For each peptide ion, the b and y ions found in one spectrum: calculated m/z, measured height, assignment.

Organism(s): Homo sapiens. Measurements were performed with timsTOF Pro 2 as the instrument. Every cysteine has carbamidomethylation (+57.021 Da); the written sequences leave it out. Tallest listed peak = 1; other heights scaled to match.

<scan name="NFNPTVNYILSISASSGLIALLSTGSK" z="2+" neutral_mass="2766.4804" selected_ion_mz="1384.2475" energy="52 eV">
<m_z>392.214 479.246 592.330 705.414 776.451 1176.605 1233.705 1376.721 1391.774 1534.790 1591.890</m_z>
<i>0.78 0.69 1.00 0.78 0.31 0.64 0.28 1.00 0.64 0.67 0.64</i>
<ion>"y4" "y5" "y6" "y7" "y8" "b10" "y13" "b12" "y15" "b14" "y17"</ion>
</scan>

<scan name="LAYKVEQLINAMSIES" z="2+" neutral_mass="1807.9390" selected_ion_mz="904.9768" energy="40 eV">
<m_z>235.092 348.177 348.192 435.209 476.287 566.249 575.355 637.286 704.398 751.329 832.456 864.413 945.540 977.497 1058.625 1172.667 1243.704 1333.667 1374.745 1461.762 1461.777 1574.861</m_z>
<i>1.00 0.44 0.18 0.68 0.09 0.25 0.51 0.47 0.23 0.23 0.35 0.17 0.44 0.09 0.88 0.09 0.37 0.26 0.27 0.48 0.40 0.18</i>
<ion>"y2" "y3" "b3" "y4" "b4" "y5" "b5" "y6" "b6" "y7" "b7" "y8" "b8" "y9" "b9" "b10" "b11" "y12" "b12" "y13" "b13" "b14"</ion>
</scan>

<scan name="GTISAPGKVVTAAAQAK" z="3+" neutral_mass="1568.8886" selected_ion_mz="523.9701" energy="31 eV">
<m_z>346.208 417.246 488.283 522.314 559.320 570.840 649.875 660.367 712.399 759.436 858.504 986.599 1043.621</m_z>
<i>0.43 0.15 0.24 0.06 0.45 1.00 0.14 0.70 0.35 0.20 0.40 0.07 0.06</i>
<ion>"y3" "y4" "y5" "y11++" "y6" "y12++" "y14++" "y7" "b8" "y8" "y9" "y10" "y11"</ion>
</scan>

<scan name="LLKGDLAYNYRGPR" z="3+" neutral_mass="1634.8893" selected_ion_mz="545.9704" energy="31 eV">
<m_z>324.682 463.236 498.754 527.319 555.296 612.810 641.320 648.358 705.368 925.464 996.501</m_z>
<i>0.61 0.13 0.56 0.11 0.94 0.36 0.28 0.44 1.00 0.30 0.24</i>
<ion>"y5++" "y7++" "y8++" "b5" "y9++" "y10++" "y11++" "y5" "y12++" "y7" "y8"</ion>
</scan>

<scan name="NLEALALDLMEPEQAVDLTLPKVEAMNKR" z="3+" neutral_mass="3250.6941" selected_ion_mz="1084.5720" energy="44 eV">
<m_z>303.214 357.177 417.257 428.214 541.298 593.342 612.335 619.334 700.408 725.419 757.922 840.446 842.974 953.530 1020.051 1072.593 1084.571 1084.573 1150.093 1185.677 1206.635 1213.613 1264.148 1286.725 1320.690 1356.209 1412.751 1448.270 1512.791</m_z>
<i>0.15 0.24 0.32 0.36 0.46 0.27 1.00 0.15 0.22 0.22 0.49 0.16 0.28 0.12 0.55 0.16 0.79 0.42 0.72 0.18 0.15 0.22 0.32 0.06 0.32 0.14 0.32 0.13 0.24</i>
<ion>"y2" "b3" "y3" "b4" "b5" "y10++" "b6" "y5" "y12++" "b7" "y13++" "b8" "y15++" "b9" "y18++" "y9" "b10" "y19++" "y20++" "y10" "y21++" "b11" "y22++" "y11" "y23++" "y24++" "y25++" "y26++" "y27++"</ion>
</scan>

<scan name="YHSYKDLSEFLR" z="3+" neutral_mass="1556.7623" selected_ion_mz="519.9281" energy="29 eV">
<m_z>301.130 504.280 564.314 629.327 651.346 764.430 879.457</m_z>
<i>0.52 1.00 0.37 0.63 0.62 0.14 0.14</i>
<ion>"b2" "y8++" "y4" "y10++" "y5" "y6" "y7"</ion>
</scan>

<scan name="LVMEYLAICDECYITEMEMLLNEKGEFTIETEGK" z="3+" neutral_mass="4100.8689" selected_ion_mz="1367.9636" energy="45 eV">
<m_z>749.390 820.427 933.511 984.485 1053.510 1093.542 1337.612 1367.669 1481.712 1585.190 1641.732 1677.250</m_z>
<i>1.00 0.52 0.43 0.74 0.91 0.24 0.22 0.22 0.70 0.80 0.54 0.52</i>
<ion>"b6" "b7" "b8" "y17++" "y9" "b9" "b11" "y12" "y13" "y26++" "y27++" "y28++"</ion>
</scan>

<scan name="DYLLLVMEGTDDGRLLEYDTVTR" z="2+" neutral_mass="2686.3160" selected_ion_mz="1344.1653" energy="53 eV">
<m_z>476.283 717.418 1322.706 1365.624 1437.733</m_z>
<i>0.46 0.92 1.00 0.81 0.46</i>
<ion>"y4" "b6" "y11" "b12" "y12"</ion>
</scan>

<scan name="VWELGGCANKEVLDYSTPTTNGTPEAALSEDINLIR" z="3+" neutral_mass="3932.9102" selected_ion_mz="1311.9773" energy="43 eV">
<m_z>286.155 515.330 720.888 743.441 1006.518 1100.558 1115.530 1247.581 1296.145 1345.680 1360.629 1440.769 1488.208</m_z>
<i>1.00 0.18 0.46 0.18 0.80 0.46 0.16 0.51 0.66 0.54 0.16 0.77 0.56</i>
<ion>"b2" "y4" "y13++" "y6" "y19++" "y21++" "b10" "b23++" "y24++" "y25++" "b25++" "y13" "b28++"</ion>
</scan>

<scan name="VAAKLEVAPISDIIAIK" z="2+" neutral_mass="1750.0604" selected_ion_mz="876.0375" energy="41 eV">
<m_z>331.234 370.245 444.318 483.329 557.402 612.372 711.440 782.477 969.598 1040.635 1139.703 1194.673 1268.746 1307.757 1381.830 1420.841 1491.878</m_z>
<i>0.12 0.38 0.21 0.46 0.31 0.44 1.00 0.33 0.59 0.58 0.35 0.11 0.32 0.10 0.29 0.22 0.49</i>
<ion>"y3" "b4" "y4" "b5" "y5" "b6" "b7" "b8" "y9" "y10" "y11" "b12" "y12" "b13" "y13" "b14" "b15"</ion>
</scan>

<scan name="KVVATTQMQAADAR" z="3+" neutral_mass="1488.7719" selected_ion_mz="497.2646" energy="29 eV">
<m_z>246.156 327.239 361.183 398.276 432.220 503.257 600.372 631.316 728.430 762.356</m_z>
<i>0.65 0.73 0.28 0.22 0.32 0.75 0.45 1.00 0.19 0.12</i>
<ion>"y2" "b3" "y3" "b4" "y4" "y5" "b6" "y6" "b7" "y7"</ion>
</scan>

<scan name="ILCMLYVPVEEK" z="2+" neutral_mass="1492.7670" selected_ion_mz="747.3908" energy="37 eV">
<m_z>276.155 387.206 405.198 518.247 601.319 700.388 794.394 976.535 1107.575 1267.606</m_z>
<i>0.20 1.00 0.91 0.16 0.80 0.94 0.53 0.95 0.33 0.39</i>
<ion>"y2" "b3" "y3" "b4" "y5" "y6" "b6" "y8" "y9" "y10"</ion>
</scan>

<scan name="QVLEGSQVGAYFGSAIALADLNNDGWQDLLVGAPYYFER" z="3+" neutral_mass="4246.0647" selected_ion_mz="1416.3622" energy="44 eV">
<m_z>304.162 451.230 470.261 527.282 614.293 614.314 742.373 874.409 945.446 964.963 969.500 1002.468 1101.536 1193.061 1214.620 1228.579 1456.217 1484.727 1675.312 1678.844</m_z>
<i>0.42 0.34 0.43 0.45 0.12 0.29 0.31 1.00 0.30 0.66 0.30 0.80 0.13 0.50 0.48 0.13 0.13 0.33 0.42 0.13</i>
<ion>"y2" "y3" "b4" "b5" "y4" "b6" "b7" "y6" "y7" "y16++" "b10" "y8" "y9" "y20++" "y10" "y21++" "y26++" "y27++" "y30++" "b17"</ion>
</scan>